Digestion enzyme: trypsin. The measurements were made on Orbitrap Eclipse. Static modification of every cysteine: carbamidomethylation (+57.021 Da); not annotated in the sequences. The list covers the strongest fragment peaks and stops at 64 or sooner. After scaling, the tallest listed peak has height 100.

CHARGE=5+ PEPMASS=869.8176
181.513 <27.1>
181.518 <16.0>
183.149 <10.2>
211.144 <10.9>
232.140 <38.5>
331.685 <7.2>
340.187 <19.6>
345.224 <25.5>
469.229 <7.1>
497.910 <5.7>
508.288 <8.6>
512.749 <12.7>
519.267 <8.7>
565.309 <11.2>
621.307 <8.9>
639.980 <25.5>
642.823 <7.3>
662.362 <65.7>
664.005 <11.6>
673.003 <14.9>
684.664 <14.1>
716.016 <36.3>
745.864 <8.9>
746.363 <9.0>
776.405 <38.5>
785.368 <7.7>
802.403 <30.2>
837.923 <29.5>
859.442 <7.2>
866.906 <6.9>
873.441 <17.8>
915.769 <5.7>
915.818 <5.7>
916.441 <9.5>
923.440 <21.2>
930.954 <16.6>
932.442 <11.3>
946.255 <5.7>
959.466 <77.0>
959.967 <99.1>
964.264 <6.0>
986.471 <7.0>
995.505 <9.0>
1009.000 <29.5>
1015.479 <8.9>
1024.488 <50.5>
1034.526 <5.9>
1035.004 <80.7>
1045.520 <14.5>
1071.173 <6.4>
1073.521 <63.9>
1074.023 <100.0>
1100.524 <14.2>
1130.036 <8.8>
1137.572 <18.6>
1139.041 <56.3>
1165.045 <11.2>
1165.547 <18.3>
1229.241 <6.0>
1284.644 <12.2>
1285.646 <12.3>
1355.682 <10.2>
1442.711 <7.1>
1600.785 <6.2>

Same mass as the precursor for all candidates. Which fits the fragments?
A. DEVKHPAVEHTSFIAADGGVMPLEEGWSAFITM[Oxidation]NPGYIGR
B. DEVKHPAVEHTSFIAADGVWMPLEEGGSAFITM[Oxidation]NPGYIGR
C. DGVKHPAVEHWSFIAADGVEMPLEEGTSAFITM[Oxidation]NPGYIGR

Answer: C
Per candidate, the matched b and y ions number 15 for A, 15 for B and 33 for C.

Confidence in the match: 0.99
What each peak is: 183.149 (internal PL-28), 211.144 (internal PL), 232.140 (y2), 331.685 (y6^2+), 340.187 (internal PLE), 345.224 (y3), 469.229 (internal PLEE), 508.288 (y4), 512.749 (y9^2+), 519.267 (b5-18), 565.309 (y5), 639.980 (b18^3+), 642.823 (y11^2+), 662.362 (y6), 673.003 (b19^3+), 716.016 (b20^3+), 745.864 (b13^2+), 746.363 (b13^2+ isotope), 776.405 (y7), 802.403 (b14^2+), 837.923 (b15^2+), 859.442 (y8-64), 873.441 (b16^2+), 915.769 (b25^3+), 923.440 (y8), 930.954 (b17^2+), 959.466 (b18^2+), 959.967 (b18^2+ isotope), 986.471 (y18^2+), 1009.000 (b19^2+), 1024.488 (y9), 1035.004 (y19^2+), 1073.521 (b20^2+), 1074.023 (b20^2+ isotope), 1100.524 (y20^2+), 1130.036 (b21-18^2+), 1137.572 (y10), 1139.041 (b21^2+), 1165.045 (y21^2+), 1165.547 (y21^2+ isotope), 1284.644 (y11), 1285.646 (y11 isotope), 1355.682 (y12), 1442.711 (y13), 1600.785 (y15)